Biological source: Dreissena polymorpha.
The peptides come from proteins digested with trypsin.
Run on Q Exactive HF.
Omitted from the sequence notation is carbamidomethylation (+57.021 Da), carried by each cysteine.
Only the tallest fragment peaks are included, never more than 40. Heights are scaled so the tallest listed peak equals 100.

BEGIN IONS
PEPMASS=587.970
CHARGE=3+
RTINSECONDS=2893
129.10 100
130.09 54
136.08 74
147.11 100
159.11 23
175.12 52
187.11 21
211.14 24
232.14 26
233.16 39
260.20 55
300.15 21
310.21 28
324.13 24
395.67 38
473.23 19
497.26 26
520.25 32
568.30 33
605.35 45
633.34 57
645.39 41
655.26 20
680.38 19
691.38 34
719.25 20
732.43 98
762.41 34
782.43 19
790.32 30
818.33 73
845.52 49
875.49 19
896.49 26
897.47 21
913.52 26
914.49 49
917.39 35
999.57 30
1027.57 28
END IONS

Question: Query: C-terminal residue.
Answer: The residue is lysine (K).

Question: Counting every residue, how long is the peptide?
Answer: Residue count: 16.

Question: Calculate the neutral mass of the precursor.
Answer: Computed: 1760.888 Da. Method: (m/z − 1.00728) × 3.

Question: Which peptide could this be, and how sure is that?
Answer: VSCNHGYVLSGTNIIK (99%)

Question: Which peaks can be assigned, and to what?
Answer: 129.10 -> y1-H2O, 147.11 -> y1, 732.43 -> y7, 136.08 -> immonium Y, 818.33 -> b7, 260.20 -> y2, 130.09 -> y1-NH3, 845.52 -> y8, 645.39 -> y6, 917.39 -> b8, 159.11 -> a2, 187.11 -> b2, 655.26 -> b6

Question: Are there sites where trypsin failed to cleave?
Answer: None were missed.

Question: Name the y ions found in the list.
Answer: y1, y2, y6, y7 and y8.

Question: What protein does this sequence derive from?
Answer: Sushi domain-containing protein (DPMN_063410, A0A9D4CBD6), residues 357 to 372.